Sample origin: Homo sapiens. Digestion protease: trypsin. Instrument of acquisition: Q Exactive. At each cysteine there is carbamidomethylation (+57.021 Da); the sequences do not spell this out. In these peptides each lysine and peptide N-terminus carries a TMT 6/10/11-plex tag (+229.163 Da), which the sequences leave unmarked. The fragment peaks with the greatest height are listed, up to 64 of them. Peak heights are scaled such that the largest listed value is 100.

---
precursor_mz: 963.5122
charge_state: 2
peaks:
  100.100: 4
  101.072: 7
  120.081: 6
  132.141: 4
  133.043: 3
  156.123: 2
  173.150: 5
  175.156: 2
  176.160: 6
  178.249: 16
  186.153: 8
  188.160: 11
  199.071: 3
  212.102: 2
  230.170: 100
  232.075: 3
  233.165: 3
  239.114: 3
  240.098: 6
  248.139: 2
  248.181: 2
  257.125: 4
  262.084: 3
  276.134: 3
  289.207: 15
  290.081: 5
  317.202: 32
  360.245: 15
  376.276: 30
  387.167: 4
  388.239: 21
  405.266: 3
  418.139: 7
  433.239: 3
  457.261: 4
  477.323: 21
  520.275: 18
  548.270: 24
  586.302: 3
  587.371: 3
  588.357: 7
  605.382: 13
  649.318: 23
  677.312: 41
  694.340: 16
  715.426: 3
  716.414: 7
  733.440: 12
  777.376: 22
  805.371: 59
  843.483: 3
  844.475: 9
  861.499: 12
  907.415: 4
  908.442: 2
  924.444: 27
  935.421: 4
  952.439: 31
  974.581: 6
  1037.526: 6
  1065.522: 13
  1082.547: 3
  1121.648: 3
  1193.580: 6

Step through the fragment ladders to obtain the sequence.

The precursor appears at m/z 963.5122 with charge 2+; its neutral mass is 1925.010 Da.

y series from the C-terminal end, starting value H2O + H+ (19.018):
y1 376.276: +357.258 = K(+229.16)
y2 477.323: +101.047 = T
y3 605.382: +128.059 = Q
y4 733.440: +128.058 = Q
y5 861.499: +128.059 = Q
y6 974.581: +113.082 = L/I
y7 1121.648: +147.067 = F
Remainder from the last y ion to MH+: 804.37 = residues not identified by this step

b ions in order from the N-terminus, measured from a proton (1.007):
b1 317.202: +316.195 = S with the terminal +229.16
b2 388.239: +71.037 = A
b3 548.270: +160.031 = C(+57.02)
b4 677.312: +129.042 = E
b5 805.371: +128.059 = Q
b6 952.439: +147.068 = F
b7 1065.522: +113.083 = L/I
b8 1193.580: +128.058 = Q

The match is SACEQFIQQQTK (calculated mass 1925.008 Da). Note that the steps do not separate L from I.

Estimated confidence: high
Interpreted peaks: cleaved tag = 230.17 | b5 = 805.37 | b4 = 677.31 | b1 = 317.20 | b6 = 952.44 | y1 = 376.28 | a6 = 924.44 | b3 = 548.27 | a4 = 649.32 | a5 = 777.38 | y2 = 477.32 | b2 = 388.24 | a3 = 520.28 | a1 = 289.21 | a2 = 360.25 | b7 = 1065.52 | y3 = 605.38 | y5 = 861.50 | y4 = 733.44 | y5-NH3 = 844.48 | immonium Q = 101.07 | y3-NH3 = 588.36 | y4-NH3 = 716.41 | internal CEQ = 418.14 | immonium F = 120.08 | y6 = 974.58 | a7 = 1037.53 | b8 = 1193.58 | internal CE = 290.08 | internal QQ = 257.13 | b6-NH3 = 935.42 | internal QF = 276.13 | y7 = 1121.65 | internal AC = 232.08 | y4-H2O = 715.43 | immonium C(cam) = 133.04 | y3-H2O = 587.37 | y5-H2O = 843.48 | internal CE-CO = 262.08 | internal QF-CO = 248.14